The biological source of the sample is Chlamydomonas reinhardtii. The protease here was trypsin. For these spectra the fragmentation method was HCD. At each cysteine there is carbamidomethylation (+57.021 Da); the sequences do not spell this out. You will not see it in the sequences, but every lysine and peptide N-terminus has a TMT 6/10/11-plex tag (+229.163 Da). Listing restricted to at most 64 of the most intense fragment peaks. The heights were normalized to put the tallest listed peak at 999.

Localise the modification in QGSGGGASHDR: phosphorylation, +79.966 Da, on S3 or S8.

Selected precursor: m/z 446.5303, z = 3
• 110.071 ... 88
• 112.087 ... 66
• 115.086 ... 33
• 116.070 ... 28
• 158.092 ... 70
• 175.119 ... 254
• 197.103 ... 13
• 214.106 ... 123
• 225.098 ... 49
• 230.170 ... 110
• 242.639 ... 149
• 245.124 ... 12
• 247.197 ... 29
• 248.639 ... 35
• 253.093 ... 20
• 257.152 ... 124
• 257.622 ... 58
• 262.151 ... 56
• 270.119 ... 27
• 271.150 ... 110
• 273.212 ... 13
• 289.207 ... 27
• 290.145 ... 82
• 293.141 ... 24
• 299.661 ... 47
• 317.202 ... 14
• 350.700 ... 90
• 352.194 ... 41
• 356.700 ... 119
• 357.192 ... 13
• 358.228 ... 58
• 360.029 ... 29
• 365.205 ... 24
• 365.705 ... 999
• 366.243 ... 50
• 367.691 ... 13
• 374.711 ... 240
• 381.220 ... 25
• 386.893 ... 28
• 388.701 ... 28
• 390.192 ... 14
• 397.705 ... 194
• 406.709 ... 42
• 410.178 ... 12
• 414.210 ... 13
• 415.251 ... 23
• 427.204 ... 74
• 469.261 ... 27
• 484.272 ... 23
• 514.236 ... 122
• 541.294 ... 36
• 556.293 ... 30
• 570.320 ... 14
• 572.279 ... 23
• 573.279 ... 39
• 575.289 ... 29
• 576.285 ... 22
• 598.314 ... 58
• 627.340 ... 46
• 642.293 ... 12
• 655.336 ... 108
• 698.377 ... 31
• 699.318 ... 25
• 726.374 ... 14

The answer is S3, corresponding to QGS[Phospho]GGGASHDR. Ion evidence (y4++ at 257.622, y4 at 514.236 and y7 at 699.318) fits S3, not S8.

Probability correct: 99%
Interpreted peaks: y1 = 175.119; y2 = 290.145; y3 = 427.204; y3++ = 214.106; y4 = 514.236; y4++ = 257.622; y5++ = 293.141; y6 = 642.293; y7 = 699.318; b1 = 358.228; b2 = 415.251; y1-NH3 = 158.092; y3-NH3 = 410.178; b3-H3PO4 = 484.272; b4-H3PO4 = 541.294; b5-H3PO4 = 598.314; b6-H3PO4 = 655.336; b7-H3PO4 = 726.374; immonium H = 110.071; immonium R-NH3 = 112.087; whole tag = 230.170